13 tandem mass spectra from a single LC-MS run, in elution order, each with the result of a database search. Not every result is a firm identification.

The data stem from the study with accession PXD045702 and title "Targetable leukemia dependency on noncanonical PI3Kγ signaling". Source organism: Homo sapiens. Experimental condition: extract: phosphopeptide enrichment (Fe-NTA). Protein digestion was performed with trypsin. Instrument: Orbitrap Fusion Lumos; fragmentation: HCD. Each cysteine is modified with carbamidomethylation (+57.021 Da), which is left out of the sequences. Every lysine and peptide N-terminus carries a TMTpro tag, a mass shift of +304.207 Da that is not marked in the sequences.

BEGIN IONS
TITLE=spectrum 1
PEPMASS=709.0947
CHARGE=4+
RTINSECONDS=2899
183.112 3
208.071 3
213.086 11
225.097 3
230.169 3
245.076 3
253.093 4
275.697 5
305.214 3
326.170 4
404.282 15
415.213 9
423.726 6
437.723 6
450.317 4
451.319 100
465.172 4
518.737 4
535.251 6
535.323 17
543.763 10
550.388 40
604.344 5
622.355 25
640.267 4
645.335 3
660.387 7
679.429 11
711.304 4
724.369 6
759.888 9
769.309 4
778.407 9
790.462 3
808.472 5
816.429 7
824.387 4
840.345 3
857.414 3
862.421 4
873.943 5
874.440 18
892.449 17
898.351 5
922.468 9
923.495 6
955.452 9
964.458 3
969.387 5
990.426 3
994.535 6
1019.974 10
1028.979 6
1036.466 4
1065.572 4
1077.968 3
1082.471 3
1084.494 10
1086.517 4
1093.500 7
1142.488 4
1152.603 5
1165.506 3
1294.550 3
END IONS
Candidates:
1) VMSSS[Phospho]NPDLAGTHSAADEEVK (0.55)
2) VMSS[Phospho]SNPDLAGTHSAADEEVK (0.40)
The site of the modification is ambiguous.
Protein's organism: Homo sapiens
Interpreted peaks (top candidate): 213.09 [int PD], 225.10 [int HS], 245.08 [int DE], 275.70 [y2++], 305.21 [intact tag], 326.17 [int PDL], 404.28 [b1+], 451.32 [y1+], 535.32 [b2+], 550.39 [y2+], 604.34 [b3-H2O+], 622.36 [b3+], 645.34 [y9++], 679.43 [y3+], 724.37 [y11++], 759.89 [y12++], 778.41 [b5-H3PO4+], 790.46 [y4-H2O+], 808.47 [y4+], 816.43 [y13++], 873.94 [y14++], 892.45 [b6-H3PO4+], 922.47 [y15++], 923.50 [y5+], 964.46 [b17-H3PO4++], 990.43 [b6+], 994.54 [y6+], 1028.98 [b18-H3PO4++], 1065.57 [y7+], 1077.97 [b18++], 1093.50 [b19-H3PO4++], 1142.49 [b19++], 1152.60 [y8+]

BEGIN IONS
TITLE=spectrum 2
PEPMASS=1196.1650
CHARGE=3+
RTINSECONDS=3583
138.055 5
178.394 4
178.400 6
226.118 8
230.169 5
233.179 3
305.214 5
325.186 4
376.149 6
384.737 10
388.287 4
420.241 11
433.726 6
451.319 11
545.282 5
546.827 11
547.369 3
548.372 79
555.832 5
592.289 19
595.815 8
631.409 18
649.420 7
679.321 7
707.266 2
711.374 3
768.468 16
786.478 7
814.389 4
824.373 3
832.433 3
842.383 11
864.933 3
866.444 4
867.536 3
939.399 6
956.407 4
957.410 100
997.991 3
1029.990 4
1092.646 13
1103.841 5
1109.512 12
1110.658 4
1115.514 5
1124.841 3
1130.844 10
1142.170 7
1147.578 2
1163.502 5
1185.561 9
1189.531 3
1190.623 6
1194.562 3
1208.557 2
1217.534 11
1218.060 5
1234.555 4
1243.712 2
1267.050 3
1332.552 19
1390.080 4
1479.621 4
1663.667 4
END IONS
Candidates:
1) DGDSYDPYDFS[Phospho]DTEEEM[Oxidation]PQVHT[Phospho]PK (0.75)
2) DGDSYDPYDFSDT[Phospho]EEEM[Oxidation]PQVHT[Phospho]PK (0.25)
The site of the modification is ambiguous.
Protein's organism: Homo sapiens
Interpreted peaks (top candidate): 226.12 [int PQ], 305.21 [intact tag], 325.19 [int PQV], 376.15 [int YDP], 384.74 [y4-H3PO4++], 420.24 [b1+], 433.73 [y4++], 451.32 [y1+], 546.83 [y7-H3PO4++], 548.37 [y2+], 592.29 [b3+], 595.82 [y7++], 631.41 [y3-H3PO4+], 679.32 [b4+], 711.37 [y3-H2O+], 768.47 [y4-H3PO4+], 814.39 [a5+], 824.37 [b5-H2O+], 842.38 [b5+], 866.44 [y4+], 867.54 [y5-H3PO4+], 939.40 [b6-H2O+], 957.41 [b6+], 1092.65 [y7-H3PO4+], 1163.50 [precursor-H3PO4+++], 1189.53 [a8+], 1190.62 [y7+], 1217.53 [b8+], 1332.55 [b9+], 1479.62 [b10+], 1663.67 [b12-H3PO4+]

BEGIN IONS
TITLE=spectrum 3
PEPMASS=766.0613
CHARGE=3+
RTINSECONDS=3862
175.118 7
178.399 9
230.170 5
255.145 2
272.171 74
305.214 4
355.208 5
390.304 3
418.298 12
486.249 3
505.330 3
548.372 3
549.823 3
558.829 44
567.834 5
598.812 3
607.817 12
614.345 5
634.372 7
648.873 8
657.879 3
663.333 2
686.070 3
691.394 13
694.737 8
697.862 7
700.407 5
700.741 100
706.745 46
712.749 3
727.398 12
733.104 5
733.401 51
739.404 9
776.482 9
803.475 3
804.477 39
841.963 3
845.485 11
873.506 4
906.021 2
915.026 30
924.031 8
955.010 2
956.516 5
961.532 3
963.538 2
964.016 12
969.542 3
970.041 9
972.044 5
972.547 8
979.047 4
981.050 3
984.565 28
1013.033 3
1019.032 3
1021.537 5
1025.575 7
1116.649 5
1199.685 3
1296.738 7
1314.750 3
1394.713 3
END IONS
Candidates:
1) ISEGLPT[Phospho]PTKMT[Phospho]PR (0.98)
Explained intensity: 49%
Protein's organism: Homo sapiens
Order taken from the database: P6-T7, P8-T12
Interpreted peaks: 175.12 [y1+], 255.15 [y2-NH3+], 272.17 [y2+], 305.21 [intact tag], 355.21 [y3-H3PO4+], 390.30 [a1+], 418.30 [b1+], 486.25 [y4-H3PO4+], 505.33 [b2+], 558.83 [y7-H3PO4++], 598.81 [y7-H2O++], 607.82 [y7++], 634.37 [b3+], 691.39 [b4+], 697.86 [y9-H3PO4++], 733.40 [precursor-H3PO4+++], 776.48 [a5+], 804.48 [b5+], 873.51 [b11-H3PO4++], 964.02 [b12-H3PO4++], 984.57 [b7-H3PO4+], 1116.65 [y7-H3PO4+], 1394.71 [y9-H3PO4+]

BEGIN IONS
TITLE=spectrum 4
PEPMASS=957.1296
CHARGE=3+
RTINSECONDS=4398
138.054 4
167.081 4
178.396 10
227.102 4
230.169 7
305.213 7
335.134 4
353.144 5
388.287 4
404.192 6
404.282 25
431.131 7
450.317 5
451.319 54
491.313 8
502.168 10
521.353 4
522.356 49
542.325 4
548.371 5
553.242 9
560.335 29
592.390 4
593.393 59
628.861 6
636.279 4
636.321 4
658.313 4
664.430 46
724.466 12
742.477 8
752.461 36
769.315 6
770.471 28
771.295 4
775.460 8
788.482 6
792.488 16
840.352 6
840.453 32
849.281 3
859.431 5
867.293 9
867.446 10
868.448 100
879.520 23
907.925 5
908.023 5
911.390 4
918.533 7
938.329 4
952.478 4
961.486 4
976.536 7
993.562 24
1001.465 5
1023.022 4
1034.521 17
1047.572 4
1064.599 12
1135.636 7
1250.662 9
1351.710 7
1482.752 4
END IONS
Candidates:
1) VSS[Phospho]PLPS[Phospho]PSAMTDAANSQAAAK (0.95)
Explained intensity: 70%
Protein's organism: Homo sapiens
Order taken from the database: P4-L5, P6-A10
Interpreted peaks: 305.21 [intact tag], 404.28 [b1+], 451.32 [y1+], 491.31 [b2+], 522.36 [y2+], 560.34 [b3-H3PO4+], 593.39 [y3+], 658.31 [b3+], 664.43 [y4+], 770.47 [b5-H3PO4+], 775.46 [y5-NH3+], 792.49 [y5+], 840.45 [a5+], 868.45 [b5+], 879.52 [y6+], 952.48 [y17-H3PO4++], 976.54 [y7-NH3+], 993.56 [y7+], 1001.47 [y17++], 1034.52 [b7-H3PO4+], 1047.57 [y8-NH3+], 1064.60 [y8+], 1135.64 [y9+], 1250.66 [y10+], 1351.71 [y11+], 1482.75 [y12+]

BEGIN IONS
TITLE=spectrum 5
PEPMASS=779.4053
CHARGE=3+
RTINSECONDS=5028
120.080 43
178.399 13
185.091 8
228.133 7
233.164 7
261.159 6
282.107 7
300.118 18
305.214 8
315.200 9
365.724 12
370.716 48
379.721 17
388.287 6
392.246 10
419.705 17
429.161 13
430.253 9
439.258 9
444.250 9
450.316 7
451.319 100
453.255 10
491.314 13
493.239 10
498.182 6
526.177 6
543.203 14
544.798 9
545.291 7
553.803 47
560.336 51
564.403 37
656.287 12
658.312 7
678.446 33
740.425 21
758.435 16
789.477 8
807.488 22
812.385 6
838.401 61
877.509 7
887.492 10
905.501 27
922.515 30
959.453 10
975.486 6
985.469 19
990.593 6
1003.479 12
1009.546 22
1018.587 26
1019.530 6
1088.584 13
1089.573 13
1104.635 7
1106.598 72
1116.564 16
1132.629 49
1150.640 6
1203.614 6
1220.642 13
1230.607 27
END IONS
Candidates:
1) SVS[Phospho]PTFLNPSDENLK (0.99)
Explained intensity: 77%
Protein's organism: Homo sapiens
Order taken from the database: P4-F6
Interpreted peaks: 120.08 [imm. F], 185.09 [int PS], 228.13 [int LN], 233.16 [int FL-CO], 261.16 [int FL], 282.11 [int PSD-H2O], 300.12 [int PSD], 305.21 [intact tag], 392.25 [b1+], 429.16 [int PSDE], 451.32 [y1+], 491.31 [b2+], 543.20 [int PSDEN], 544.80 [y7-H2O++], 545.29 [y7-NH3++], 553.80 [y7++], 560.34 [b3-H3PO4+], 564.40 [y2+], 656.29 [int PSDENL], 658.31 [b3+], 678.45 [y3+], 758.44 [b5-H3PO4+], 789.48 [y4-H2O+], 807.49 [y4+], 838.40 [b5-H2O+], 905.50 [b6-H3PO4+], 922.52 [y5+], 975.49 [a6+], 985.47 [b6-H2O+], 1003.48 [b6+], 1009.55 [y6+], 1018.59 [b7-H3PO4+], 1088.58 [y7-H2O+], 1089.57 [y7-NH3+], 1106.60 [y7+], 1116.56 [b7+], 1132.63 [b8-H3PO4+], 1203.61 [y8-NH3+], 1220.64 [y8+], 1230.61 [b8+]

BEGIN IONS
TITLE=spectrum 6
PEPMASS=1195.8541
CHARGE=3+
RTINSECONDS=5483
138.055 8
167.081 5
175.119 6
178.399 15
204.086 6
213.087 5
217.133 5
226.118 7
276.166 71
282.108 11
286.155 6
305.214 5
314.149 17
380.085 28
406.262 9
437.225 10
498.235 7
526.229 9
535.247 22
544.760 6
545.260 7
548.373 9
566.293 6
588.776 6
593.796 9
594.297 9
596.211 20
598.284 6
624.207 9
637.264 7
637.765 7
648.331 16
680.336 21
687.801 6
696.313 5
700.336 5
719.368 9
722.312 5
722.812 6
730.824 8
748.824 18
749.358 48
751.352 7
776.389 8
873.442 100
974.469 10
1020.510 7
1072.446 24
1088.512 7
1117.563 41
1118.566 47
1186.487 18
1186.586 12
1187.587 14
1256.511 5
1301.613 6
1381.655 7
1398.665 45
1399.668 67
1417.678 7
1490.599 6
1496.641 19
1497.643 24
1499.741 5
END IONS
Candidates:
1) TCNS[Phospho]PQNSTDSVSDIVPDS[Phospho]PFPGALGSDTR (0.99)
Explained intensity: 77%
Protein's organism: Homo sapiens
Order taken from the database: S4-Q6, S8-V16, P17-S19, G26-D28
Interpreted peaks: 175.12 [y1+], 213.09 [int PD], 226.12 [int PQ], 276.17 [y2+], 305.21 [intact tag], 380.09 [int PDS[Phospho]], 406.26 [b1+], 437.23 [y9++], 535.25 [y5+], 566.29 [b2+], 593.80 [y12-H3PO4++], 594.30 [y12-H3PO4++ isotope], 624.21 [int PDS[Phospho]PF], 648.33 [y6+], 680.34 [b3+], 719.37 [y7+], 748.82 [y14++], 749.36 [b4-H3PO4+], 776.39 [y8+], 873.44 [y9+], 974.47 [b6-H3PO4+], 1020.51 [y10+], 1072.45 [b6+], 1088.51 [b7-H3PO4+], 1117.56 [y11+], 1118.57 [y11+ isotope], 1186.49 [b7+], 1186.59 [y12-H3PO4+], 1187.59 [y12-H3PO4+ isotope], 1301.61 [y13-H3PO4+], 1398.67 [y14-H3PO4+], 1399.67 [y14-H3PO4+ isotope], 1496.64 [y14+], 1497.64 [y14+ isotope]

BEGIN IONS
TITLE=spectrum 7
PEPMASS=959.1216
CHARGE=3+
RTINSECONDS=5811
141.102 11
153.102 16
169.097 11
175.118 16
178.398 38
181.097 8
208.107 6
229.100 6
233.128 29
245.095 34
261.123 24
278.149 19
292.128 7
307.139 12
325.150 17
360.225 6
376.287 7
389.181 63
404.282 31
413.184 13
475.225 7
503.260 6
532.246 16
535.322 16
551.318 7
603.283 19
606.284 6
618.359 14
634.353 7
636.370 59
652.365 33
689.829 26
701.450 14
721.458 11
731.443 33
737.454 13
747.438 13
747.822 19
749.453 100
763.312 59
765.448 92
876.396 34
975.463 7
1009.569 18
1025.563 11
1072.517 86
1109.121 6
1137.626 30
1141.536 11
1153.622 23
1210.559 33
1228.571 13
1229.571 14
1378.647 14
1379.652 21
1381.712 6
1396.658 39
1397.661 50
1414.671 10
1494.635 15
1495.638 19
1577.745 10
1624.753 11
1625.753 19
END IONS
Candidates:
1) VM[Oxidation]TIPYQPMPASS[Phospho]PVICAGGQDR (0.60)
2) VMTIPYQPM[Oxidation]PASS[Phospho]PVICAGGQDR (0.35)
The site of the modification is ambiguous.
Protein's organism: Homo sapiens
Interpreted peaks (top candidate): 141.10 [int PA-CO], 169.10 [int PA], 175.12 [y1+], 229.10 [int PM], 233.13 [int PY-CO], 261.12 [int PY], 292.13 [int YQ], 376.29 [a1+], 389.18 [int PYQ], 404.28 [b1+], 475.23 [y4+], 532.25 [y5+], 551.32 [b2+], 603.28 [y6+], 634.35 [b3-H2O+], 652.37 [b3+], 701.45 [b4-CH4SO+], 737.45 [a4+], 747.44 [b4-H2O+], 747.82 [y14++], 763.31 [y7+], 765.45 [b4+], 876.40 [y8+], 975.46 [y9+], 1025.56 [b6+], 1072.52 [y10+], 1141.54 [y11-H3PO4+], 1153.62 [b7+], 1228.57 [y12-H3PO4+], 1229.57 [y12-H3PO4+ isotope], 1381.71 [b9+], 1396.66 [y14-H3PO4+], 1397.66 [y14-H3PO4+ isotope], 1494.64 [y14+], 1495.64 [y14+ isotope], 1624.75 [y16-H3PO4+], 1625.75 [y16-H3PO4+ isotope]

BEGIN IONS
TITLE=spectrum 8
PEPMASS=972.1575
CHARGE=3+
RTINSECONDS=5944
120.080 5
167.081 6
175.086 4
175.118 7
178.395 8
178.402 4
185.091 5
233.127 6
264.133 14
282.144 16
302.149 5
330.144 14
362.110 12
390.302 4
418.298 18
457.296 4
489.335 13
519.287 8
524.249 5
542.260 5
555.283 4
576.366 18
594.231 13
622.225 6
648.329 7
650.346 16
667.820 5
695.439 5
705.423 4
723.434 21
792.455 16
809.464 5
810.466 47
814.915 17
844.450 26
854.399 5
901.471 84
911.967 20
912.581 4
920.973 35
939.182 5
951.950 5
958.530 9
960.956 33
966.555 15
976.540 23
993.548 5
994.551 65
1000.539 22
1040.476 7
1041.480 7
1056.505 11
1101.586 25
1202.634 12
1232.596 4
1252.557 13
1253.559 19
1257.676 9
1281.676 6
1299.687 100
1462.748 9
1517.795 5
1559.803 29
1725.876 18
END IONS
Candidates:
1) LASFSPSPPS[Phospho]PYPTTVGPVESSGLR (0.99)
Explained intensity: 79%
Protein's organism: Homo sapiens
Order taken from the database: P6-S7, P8-S10, P18-V19, S21-L24
Interpreted peaks: 120.08 [imm. F], 167.08 [int SP-H2O], 175.12 [y1+], 185.09 [int SP], 264.13 [int PSP-H2O], 282.14 [int PSP], 362.11 [int PPS[Phospho]], 390.30 [a1+], 418.30 [b1+], 489.34 [b2+], 519.29 [y5+], 576.37 [b3+], 622.23 [int PPS[Phospho]PY], 648.33 [y6+], 650.35 [y13++], 695.44 [a4+], 705.42 [b4-H2O+], 723.43 [b4+], 792.46 [b5-H2O+], 810.47 [b5+], 814.92 [y16-H3PO4++], 844.45 [y8+], 901.47 [y9+], 911.97 [y18-H3PO4++], 951.95 [y18-H2O++], 960.96 [y18++], 966.56 [a7+], 976.54 [b7-H2O+], 994.55 [b7+], 1000.54 [y10+], 1101.59 [y11+], 1202.63 [y12+], 1257.68 [b10-H3PO4+], 1281.68 [y13-H2O+], 1299.69 [y13+], 1462.75 [y14+], 1517.80 [b12-H3PO4+], 1559.80 [y15+], 1725.88 [y17-H3PO4+]

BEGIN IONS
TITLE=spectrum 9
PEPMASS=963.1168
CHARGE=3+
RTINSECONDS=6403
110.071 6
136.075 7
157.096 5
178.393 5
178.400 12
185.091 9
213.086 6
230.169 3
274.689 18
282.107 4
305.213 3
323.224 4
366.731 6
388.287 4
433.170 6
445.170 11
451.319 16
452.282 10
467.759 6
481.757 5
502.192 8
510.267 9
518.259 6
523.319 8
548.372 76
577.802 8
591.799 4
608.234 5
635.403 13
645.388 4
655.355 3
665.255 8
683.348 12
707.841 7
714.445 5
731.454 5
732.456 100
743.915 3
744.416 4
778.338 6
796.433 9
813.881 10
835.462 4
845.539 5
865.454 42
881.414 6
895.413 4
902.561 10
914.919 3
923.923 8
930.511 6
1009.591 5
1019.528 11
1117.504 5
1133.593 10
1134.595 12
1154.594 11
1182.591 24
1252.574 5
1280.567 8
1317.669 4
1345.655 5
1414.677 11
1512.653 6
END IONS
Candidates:
1) FACLS[Phospho]PGYYS[Phospho]PDYGLPSPK (0.95)
2) FACLS[Phospho]PGYYSPDY[Phospho]GLPSPK (0.05)
The site of the modification is ambiguous.
Explained intensity: 65%
Protein's organism: Homo sapiens
Order taken from the database: S5-G7, Y9-Y13
Interpreted peaks (top candidate): 136.08 [imm. Y], 157.10 [int PS-CO], 185.09 [int PS], 213.09 [int PD], 274.69 [y2++], 305.21 [intact tag], 366.73 [y4++], 433.17 [int PDYG], 451.32 [y1+], 452.28 [b1+], 523.32 [b2+], 548.37 [y2+], 635.40 [y3+], 655.36 [a3+], 683.35 [b3+], 714.45 [y4-H2O+], 732.46 [y4+], 796.43 [b4+], 845.54 [y5+], 865.45 [b5-H3PO4+], 902.56 [y6+], 1019.53 [b7-H3PO4+], 1117.50 [b7+], 1182.59 [b8-H3PO4+], 1252.57 [a8+], 1280.57 [b8+], 1345.66 [b9-H3PO4+], 1512.65 [b10-H3PO4+]

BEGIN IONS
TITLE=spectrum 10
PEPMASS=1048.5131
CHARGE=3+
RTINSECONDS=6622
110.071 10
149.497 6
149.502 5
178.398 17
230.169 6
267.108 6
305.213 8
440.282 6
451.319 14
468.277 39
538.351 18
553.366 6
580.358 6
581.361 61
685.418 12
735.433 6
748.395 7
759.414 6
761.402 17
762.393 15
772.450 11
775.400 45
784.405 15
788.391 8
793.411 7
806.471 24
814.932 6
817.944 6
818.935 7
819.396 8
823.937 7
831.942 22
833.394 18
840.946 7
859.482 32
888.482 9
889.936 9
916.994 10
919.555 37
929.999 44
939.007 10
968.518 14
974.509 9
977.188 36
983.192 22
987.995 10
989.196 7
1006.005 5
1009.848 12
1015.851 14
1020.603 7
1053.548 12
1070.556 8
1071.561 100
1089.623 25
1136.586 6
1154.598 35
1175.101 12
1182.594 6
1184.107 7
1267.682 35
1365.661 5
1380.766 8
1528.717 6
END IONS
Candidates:
1) YLPGAITS[Phospho]PDEHILT[Phospho]PDSSFSK (0.99)
Explained intensity: 61%
Protein's organism: Homo sapiens
Order taken from the database: P3-G4, S8-E11, L14-T15
Interpreted peaks: 110.07 [imm. H], 267.11 [int EH], 305.21 [intact tag], 440.28 [a1+], 451.32 [y1+], 468.28 [b1+], 538.35 [y2+], 553.37 [a2+], 581.36 [b2+], 685.42 [y3+], 735.43 [b4+], 759.41 [y11-H3PO4++], 772.45 [y4+], 784.41 [b12-H3PO4++], 806.47 [b5+], 823.94 [y12-H3PO4++], 833.39 [b12++], 840.95 [b13-H3PO4++], 859.48 [y5+], 889.94 [b13++], 919.56 [b6+], 974.51 [y6+], 988.00 [b15-H3PO4++], 1015.85 [precursor-H3PO4+++], 1020.60 [b7+], 1053.55 [y7-H2O+], 1071.56 [y7+], 1089.62 [b8-H3PO4+], 1154.60 [y8-H3PO4+], 1267.68 [y9-H3PO4+], 1365.66 [y9+], 1380.77 [y10-H3PO4+], 1528.72 [b11+]

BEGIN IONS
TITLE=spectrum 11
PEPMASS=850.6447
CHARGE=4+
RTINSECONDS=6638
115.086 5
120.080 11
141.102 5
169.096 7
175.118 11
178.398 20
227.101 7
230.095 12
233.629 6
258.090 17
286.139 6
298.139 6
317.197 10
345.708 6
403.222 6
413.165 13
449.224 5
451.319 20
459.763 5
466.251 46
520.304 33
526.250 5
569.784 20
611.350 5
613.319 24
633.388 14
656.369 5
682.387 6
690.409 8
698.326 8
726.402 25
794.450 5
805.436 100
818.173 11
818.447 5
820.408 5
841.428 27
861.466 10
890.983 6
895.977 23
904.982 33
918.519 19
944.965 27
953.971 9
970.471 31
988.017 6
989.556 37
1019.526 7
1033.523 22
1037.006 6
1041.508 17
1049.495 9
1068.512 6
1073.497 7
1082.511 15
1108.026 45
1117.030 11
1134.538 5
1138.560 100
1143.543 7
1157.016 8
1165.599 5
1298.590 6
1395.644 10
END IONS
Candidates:
1) GSALGDLAPS[Phospho]RPPSFS[Phospho]PCPAEDLFPGHR (0.70)
2) GSALGDLAPS[Phospho]RPPS[Phospho]FSPCPAEDLFPGHR (0.20)
3) GSALGDLAPSRPPS[Phospho]FS[Phospho]PCPAEDLFPGHR (0.10)
The site of the modification is ambiguous.
Protein's organism: Homo sapiens
Interpreted peaks (top candidate): 120.08 [imm. F], 141.10 [int AP-CO], 169.10 [int AP], 175.12 [y1+], 230.10 [int PC-CO], 233.63 [y4++], 258.09 [int PC], 286.14 [int LGD], 298.14 [int PAE], 413.17 [int PAED], 449.22 [y4-NH3+], 466.25 [y4+], 520.30 [b3+], 526.25 [int PAEDL], 569.78 [y10++], 613.32 [y5+], 633.39 [b4+], 656.37 [b11-H3PO4++], 690.41 [b5+], 698.33 [y12++], 726.40 [y6+], 805.44 [b6+], 841.43 [y7+], 918.52 [b7+], 953.97 [b16-H3PO4++], 970.47 [y8+], 989.56 [b8+], 1041.51 [y9+], 1082.51 [b18-H3PO4++], 1138.56 [y10+], 1157.02 [y20-H3PO4++], 1298.59 [y11+], 1395.64 [y12+]

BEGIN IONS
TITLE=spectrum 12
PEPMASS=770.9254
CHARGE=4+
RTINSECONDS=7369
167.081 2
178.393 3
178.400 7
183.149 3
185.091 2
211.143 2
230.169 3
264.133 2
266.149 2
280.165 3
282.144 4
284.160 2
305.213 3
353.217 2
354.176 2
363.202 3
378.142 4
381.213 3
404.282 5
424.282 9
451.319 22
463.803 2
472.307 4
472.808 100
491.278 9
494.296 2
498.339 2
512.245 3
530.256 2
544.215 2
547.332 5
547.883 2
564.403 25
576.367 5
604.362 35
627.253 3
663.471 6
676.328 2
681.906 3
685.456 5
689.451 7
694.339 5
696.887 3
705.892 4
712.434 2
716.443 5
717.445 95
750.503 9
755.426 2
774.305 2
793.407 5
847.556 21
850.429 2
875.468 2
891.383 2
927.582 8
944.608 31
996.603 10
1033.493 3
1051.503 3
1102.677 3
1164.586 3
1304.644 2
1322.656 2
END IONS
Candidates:
1) GELIPIS[Phospho]PSTEVGGSGIGTPPSVLK (0.98)
Explained intensity: 80%
Protein's organism: Homo sapiens
Order taken from the database: G1-E2, P5-I6, S7-I17, G18-T19
Interpreted peaks: 167.08 [int PS-H2O], 183.15 [int IP-CO], 185.09 [int PS], 211.14 [int IP], 264.13 [int PPS-H2O], 266.15 [int PSV-H2O], 282.14 [int PPS], 284.16 [int PSV], 305.21 [intact tag], 378.14 [int PIS[Phospho]], 381.21 [int PPSV], 424.28 [y5++], 451.32 [y1+], 463.80 [y6-H2O++], 472.81 [y6++], 491.28 [b2+], 494.30 [int PPSVL], 564.40 [y2+], 576.37 [a3+], 604.36 [b3+], 663.47 [y3+], 689.45 [a4+], 717.45 [b4+], 750.50 [y4+], 847.56 [y5+], 927.58 [b6+], 944.61 [y6+], 996.60 [b7-H3PO4+], 1102.68 [y8+]

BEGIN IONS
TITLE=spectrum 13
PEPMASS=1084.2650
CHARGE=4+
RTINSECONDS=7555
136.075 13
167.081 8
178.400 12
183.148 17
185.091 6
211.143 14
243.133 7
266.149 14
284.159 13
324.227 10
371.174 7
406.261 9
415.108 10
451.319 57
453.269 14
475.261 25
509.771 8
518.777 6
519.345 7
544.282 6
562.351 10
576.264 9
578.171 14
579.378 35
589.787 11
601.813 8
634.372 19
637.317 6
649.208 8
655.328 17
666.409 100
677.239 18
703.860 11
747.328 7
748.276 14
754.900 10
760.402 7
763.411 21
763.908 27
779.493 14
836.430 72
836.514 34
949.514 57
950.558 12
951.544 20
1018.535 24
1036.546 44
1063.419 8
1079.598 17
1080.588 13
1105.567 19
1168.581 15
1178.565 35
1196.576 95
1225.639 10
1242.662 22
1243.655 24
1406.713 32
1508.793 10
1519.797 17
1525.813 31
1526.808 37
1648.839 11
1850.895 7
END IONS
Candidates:
1) TLDSDISCPLLESDLAYS[Phospho]DDDVPSVYENGLSQK (0.85)
2) TLDSDISCPLLES[Phospho]DLAYSDDDVPSVYENGLSQK (0.10)
The site of the modification is ambiguous.
Explained intensity: 82%
Protein's organism: Homo sapiens
Order taken from the database: S4-D5, P9-L10, S13-D14, L15-V22, P23-V25
Interpreted peaks (top candidate): 136.08 [imm. Y], 167.08 [int PS-H2O], 183.15 [int PL-CO], 185.09 [int PS], 211.14 [int PL], 243.13 [int LE], 266.15 [int VPS-H2O], 284.16 [int VPS], 324.23 [int PLL], 371.17 [int CPL], 406.26 [b1+], 451.32 [y1+], 453.27 [int PLLE], 519.35 [b2+], 562.35 [y2-NH3+], 576.26 [int PSVYE], 579.38 [y2+], 634.37 [b3+], 655.33 [int PLLESD], 666.41 [y3+], 754.90 [y11-NH3++], 763.41 [y11++], 763.91 [y11++ isotope], 779.49 [y4+], 836.43 [b5+], 836.51 [y5+], 949.51 [b6+], 950.56 [y6+], 1018.54 [b7-H2O+], 1036.55 [b7+], 1079.60 [y7+], 1168.58 [a8+], 1178.57 [b8-H2O+], 1196.58 [b8+], 1225.64 [y8-NH3+], 1242.66 [y8+], 1243.66 [y8+ isotope], 1406.71 [b10+], 1508.79 [y11-NH3+], 1519.80 [b11+], 1525.81 [y11+], 1526.81 [y11+ isotope], 1648.84 [b12+], 1850.90 [b14+]